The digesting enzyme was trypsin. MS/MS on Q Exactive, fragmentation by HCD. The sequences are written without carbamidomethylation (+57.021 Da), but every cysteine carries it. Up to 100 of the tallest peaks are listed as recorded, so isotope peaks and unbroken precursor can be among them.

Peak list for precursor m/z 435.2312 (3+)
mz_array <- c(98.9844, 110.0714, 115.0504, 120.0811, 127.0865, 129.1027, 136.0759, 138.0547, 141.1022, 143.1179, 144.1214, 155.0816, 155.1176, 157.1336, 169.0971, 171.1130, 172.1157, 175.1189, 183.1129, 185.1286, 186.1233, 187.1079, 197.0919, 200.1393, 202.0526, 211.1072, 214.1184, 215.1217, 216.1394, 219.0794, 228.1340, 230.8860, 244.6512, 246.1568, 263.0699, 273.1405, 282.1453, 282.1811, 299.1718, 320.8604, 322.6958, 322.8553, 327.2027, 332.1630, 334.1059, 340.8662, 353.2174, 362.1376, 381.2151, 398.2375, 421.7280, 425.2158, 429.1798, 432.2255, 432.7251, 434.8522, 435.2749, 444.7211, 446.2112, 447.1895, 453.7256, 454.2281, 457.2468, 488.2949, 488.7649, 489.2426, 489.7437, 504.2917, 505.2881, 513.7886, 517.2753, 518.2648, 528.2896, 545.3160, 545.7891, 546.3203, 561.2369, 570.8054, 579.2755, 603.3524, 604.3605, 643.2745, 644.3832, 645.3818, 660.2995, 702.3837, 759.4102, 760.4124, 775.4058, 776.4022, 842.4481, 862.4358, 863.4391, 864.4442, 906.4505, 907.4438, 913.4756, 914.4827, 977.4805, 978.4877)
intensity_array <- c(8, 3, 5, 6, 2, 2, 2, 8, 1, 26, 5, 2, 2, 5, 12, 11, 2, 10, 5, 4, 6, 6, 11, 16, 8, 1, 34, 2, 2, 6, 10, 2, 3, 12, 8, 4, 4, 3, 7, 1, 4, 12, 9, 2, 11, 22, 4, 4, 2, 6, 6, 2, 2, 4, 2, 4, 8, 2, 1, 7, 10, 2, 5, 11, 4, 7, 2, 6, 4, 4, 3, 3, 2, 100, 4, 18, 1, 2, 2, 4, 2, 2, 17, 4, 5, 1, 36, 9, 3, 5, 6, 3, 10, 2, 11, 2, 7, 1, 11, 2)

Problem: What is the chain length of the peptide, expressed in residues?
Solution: It has 11 residues.

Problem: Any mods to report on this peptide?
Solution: Reportable modification: yes; oxidation on M5 and a diglycine remnant of ubiquitin on K9.

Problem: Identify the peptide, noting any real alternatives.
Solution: VNLAM(+15.99)DVGK(+114.04)AR
Match confidence: 99%
Next best: n/a

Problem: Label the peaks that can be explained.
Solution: int(LA-28) 157.1336 | y1 175.1189 | int(LA) 185.1286 | a2 186.1233 | b2-17 197.0919 | int(NL-28) 200.1393 | b2 214.1184 | b2 isotope 215.1217 | int(AM(+15.99)) 219.0794 | int(NL) 228.1340 | y3(2+) 244.6512 | y2 246.1568 | int(M(+15.99)D) 263.0699 | int(NLA) 299.1718 | y5(2+) 322.6958 | b3 327.2027 | int(LAM(+15.99)) 332.1630 | int(AM(+15.99)D) 334.1059 | int(M(+15.99)DV) 362.1376 | b4-17 381.2151 | b4 398.2375 | y7-64(2+) 421.7280 | y7-18(2+) 444.7211 | int(LAM(+15.99)D) 447.1895 | y7(2+) 453.7256 | y7(2+) isotope 454.2281 | y8-64(2+) 457.2468 | y3 488.2949 | y8(2+) 489.2426 | y8(2+) isotope 489.7437 | y9-64(2+) 513.7886 | y4-17 528.2896 | y4 545.3160 | y9(2+) 545.7891 | y4 isotope 546.3203 | b6-17 643.2745 | y5 644.3832 | y5 isotope 645.3818 | b6 660.2995 | y6 759.4102 | y6 isotope 760.4124 | y7-64 842.4481 | y7 906.4505 | y8 977.4805 | y8 isotope 978.4877